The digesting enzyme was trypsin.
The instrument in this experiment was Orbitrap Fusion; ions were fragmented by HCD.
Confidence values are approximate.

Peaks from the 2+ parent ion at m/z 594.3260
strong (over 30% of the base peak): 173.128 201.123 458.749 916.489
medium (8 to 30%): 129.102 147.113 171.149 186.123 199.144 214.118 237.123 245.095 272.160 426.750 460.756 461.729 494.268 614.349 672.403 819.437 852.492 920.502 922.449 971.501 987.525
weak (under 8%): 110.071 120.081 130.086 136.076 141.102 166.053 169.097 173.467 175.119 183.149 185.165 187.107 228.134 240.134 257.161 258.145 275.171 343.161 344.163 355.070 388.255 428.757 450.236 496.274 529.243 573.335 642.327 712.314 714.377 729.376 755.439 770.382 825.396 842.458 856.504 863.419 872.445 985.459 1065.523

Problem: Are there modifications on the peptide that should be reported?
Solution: Yes. Present: oxidation on M5.

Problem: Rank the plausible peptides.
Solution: SLAPM[Oxidation]VNALQK, probability 0.99

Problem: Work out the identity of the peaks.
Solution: 458.749 (y8^2), 201.123 (b2), 173.128 (a2), 916.489 (y8), 186.123 (internal-VN-28), 494.268 (y9^2), 852.492 (y8-64), 426.750 (y8-64^2), 147.113 (y1), 129.102 (y1-18), 272.160 (b3), 672.403 (y6), 245.095 (internal-PM[Oxidation]), 214.118 (internal-VN), 987.525 (y9), 819.437 (y7), 275.171 (y2), 573.335 (y5), 141.102 (internal-AP-28), 258.145 (y2-17), 169.097 (internal-AP), 130.086 (y1-17), 344.163 (internal-PM[Oxidation]V), 529.243 (internal-PM[Oxidation]VNA), 388.255 (y3), 642.327 (internal-PM[Oxidation]VNAL), 257.161 (y2-18), 755.439 (y7-64), 450.236 (y8-17^2)

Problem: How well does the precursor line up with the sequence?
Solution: That is an error of -0.5 ppm, since the calculated m/z is 594.3263.

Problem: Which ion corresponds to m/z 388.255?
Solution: m/z 388.255 is due to y3, that is, the last 3 residues (LQK), charge 1+.